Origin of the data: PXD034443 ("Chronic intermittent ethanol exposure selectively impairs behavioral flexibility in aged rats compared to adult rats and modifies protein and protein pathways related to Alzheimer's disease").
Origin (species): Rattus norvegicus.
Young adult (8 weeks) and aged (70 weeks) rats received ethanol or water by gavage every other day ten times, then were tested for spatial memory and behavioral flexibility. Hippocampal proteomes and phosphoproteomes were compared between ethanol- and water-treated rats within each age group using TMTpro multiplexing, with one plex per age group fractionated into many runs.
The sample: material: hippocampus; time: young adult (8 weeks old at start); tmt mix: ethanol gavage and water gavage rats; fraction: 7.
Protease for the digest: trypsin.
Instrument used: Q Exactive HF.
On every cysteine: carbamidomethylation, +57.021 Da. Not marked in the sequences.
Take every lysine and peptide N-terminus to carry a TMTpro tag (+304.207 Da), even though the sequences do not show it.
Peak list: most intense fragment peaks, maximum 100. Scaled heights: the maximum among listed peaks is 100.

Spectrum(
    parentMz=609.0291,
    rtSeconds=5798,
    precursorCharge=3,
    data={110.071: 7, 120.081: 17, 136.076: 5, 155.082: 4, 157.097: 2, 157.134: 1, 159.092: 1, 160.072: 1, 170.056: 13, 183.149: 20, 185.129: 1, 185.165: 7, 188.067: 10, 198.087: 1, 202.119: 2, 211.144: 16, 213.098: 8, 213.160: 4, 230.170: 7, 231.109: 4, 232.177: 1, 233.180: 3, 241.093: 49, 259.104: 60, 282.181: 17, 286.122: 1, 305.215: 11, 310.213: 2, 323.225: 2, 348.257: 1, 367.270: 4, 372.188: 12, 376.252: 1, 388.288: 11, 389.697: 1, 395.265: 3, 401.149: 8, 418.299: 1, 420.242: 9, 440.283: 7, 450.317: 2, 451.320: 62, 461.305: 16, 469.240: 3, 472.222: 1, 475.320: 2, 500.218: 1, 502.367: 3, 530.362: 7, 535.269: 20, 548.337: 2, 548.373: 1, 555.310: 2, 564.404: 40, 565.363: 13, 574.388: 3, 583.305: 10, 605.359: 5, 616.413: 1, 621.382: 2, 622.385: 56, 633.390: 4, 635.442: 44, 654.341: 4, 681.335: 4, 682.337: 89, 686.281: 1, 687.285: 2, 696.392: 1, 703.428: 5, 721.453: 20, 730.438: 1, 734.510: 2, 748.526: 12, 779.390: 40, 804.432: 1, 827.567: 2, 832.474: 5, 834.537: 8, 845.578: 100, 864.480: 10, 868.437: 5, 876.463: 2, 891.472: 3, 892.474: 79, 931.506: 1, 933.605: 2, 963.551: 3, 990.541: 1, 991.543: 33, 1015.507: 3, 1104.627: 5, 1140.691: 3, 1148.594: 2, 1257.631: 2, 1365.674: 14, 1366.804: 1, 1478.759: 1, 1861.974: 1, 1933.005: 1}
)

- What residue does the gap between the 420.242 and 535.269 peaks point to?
  Observed difference: 115.027. Matching residue: aspartate (D). Residue mass: 115.027.

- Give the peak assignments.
  y1 (451.320); y2 (565.363); y3 (622.385); y4 (721.453); y5 (834.537); y6 (933.605); y10++ (703.428); b1 (420.242); b2 (535.269); b3 (682.337); b4 (779.390); b5 (892.474); b6 (991.543); b7 (1104.627); y2-NH3 (548.337); y3-NH3 (605.359); a3 (654.341); a5 (864.480); a6 (963.551); VG internal (157.097); PI-CO internal (183.149); IV-CO internal (185.165); PI internal (211.144); IV internal (213.160); PIV internal (310.213); imm. F (120.081); whole tag (305.215)

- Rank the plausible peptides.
  DDFPIVLVGNK
Estimated confidence: firm

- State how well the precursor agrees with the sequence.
  Calc. m/z 609.0287, error +0.7 ppm.